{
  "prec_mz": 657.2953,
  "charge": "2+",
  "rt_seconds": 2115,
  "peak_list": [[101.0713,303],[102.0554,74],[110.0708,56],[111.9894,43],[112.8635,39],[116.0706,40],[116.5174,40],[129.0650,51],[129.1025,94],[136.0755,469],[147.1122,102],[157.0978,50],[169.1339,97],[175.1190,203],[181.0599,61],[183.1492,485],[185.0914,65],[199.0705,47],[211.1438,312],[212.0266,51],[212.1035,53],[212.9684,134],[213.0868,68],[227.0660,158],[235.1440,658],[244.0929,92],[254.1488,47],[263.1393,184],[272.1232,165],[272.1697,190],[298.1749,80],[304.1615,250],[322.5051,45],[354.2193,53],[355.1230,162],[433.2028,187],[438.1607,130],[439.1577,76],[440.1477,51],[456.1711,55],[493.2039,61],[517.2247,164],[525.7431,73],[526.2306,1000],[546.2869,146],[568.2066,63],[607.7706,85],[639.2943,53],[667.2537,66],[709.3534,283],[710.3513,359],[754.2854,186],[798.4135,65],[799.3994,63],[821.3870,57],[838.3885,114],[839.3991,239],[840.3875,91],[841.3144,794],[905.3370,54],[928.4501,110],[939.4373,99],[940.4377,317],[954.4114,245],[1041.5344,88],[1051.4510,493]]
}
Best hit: VYPLSSC[Propionamide]C[Propionamide]GDK
Certainty: confident, 99%
Modified residues: propionamide on C7 and propionamide on C8; Formula: C55H88N14O19S2; Mass error: -2.4 ppm; Explained intensity: 51%; Bonds covered: 8 of 10; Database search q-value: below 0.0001; Protein match: Ig-like domain-containing protein (A0A3Q1M3L6); Residues: 34-44; Organism: Bos taurus; Residues whose order the peaks leave open: C8-D10
Ion assignments:
526.2306	y9++
841.3144	y7
235.1440	a2
1051.4510	y9
183.1492	PL-CO internal
136.0755	immonium Y
211.1438	PL internal
954.4114	y8
754.2854	y6
263.1393	b2
517.2247	y9-H2O++
147.1122	y1
129.1025	y1-H2O
607.7706	y10++
298.1749	PLS internal
667.2537	y5
493.2039	y4
821.3870	b7
Probably co-isolated: EDQTEYLEER (2+, m/z 656.29): y1 175.1190, y2 304.1615, y3 433.2028, y4 546.2869, y5 709.3534, y6 838.3885, y7 939.4373

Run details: Species: Bos taurus. Sample details: strain: German Holstein; material: kidney cortex and medulla; medium: total mixed ration, 15% crude protein. The digesting enzyme was trypsin. Instrument: Q Exactive HF.